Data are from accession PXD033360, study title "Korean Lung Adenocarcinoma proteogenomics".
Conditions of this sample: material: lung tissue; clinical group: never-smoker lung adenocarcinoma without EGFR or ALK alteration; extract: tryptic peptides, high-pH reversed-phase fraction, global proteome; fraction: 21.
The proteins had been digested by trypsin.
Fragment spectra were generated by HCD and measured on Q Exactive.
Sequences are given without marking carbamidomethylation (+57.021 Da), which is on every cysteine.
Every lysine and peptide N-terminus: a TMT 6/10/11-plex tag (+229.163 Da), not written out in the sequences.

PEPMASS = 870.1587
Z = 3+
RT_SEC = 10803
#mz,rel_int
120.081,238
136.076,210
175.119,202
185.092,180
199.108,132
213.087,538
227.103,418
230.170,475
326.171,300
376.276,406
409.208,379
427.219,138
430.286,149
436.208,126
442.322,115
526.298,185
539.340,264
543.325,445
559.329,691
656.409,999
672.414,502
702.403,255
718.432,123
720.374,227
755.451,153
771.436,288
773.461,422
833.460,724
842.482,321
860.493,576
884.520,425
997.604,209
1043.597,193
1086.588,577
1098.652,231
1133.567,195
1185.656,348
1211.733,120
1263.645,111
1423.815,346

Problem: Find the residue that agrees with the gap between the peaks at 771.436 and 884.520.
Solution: The match is leucine or isoleucine (L/I): gap 113.084, residue mass 113.084.

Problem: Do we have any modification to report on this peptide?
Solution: No modifications to list.

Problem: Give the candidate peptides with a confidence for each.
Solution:
1. SLEITSPEVPDLTIIDLPGITR (confident)

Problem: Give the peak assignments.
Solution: y1 175.12, int. SP 185.09, int. PE-CO 199.11, int. PD 213.09, int. PE 227.10, whole tag 230.17, int. PEV 326.17, int. PDLT 427.22, b2 430.29, y5-NH3 526.30, y5 543.33, b3 559.33, y6 656.41, b4 672.41, b5-H2O 755.45, y7 771.44, b5 773.46, b6-H2O 842.48, b6 860.49, y8 884.52, y9 997.60, b8 1086.59, y10 1098.65, b9 1185.66, y11 1211.73, y13 1423.82

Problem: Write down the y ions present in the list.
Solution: y1, y5, y6, y7, y8, y9, y10, y11 and y13.

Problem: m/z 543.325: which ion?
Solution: Assignment for m/z 543.325: y5, i.e. the last 5 residues (PGITR), charge 1+.

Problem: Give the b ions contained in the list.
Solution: b2, b3, b4, b5, b6, b8 and b9.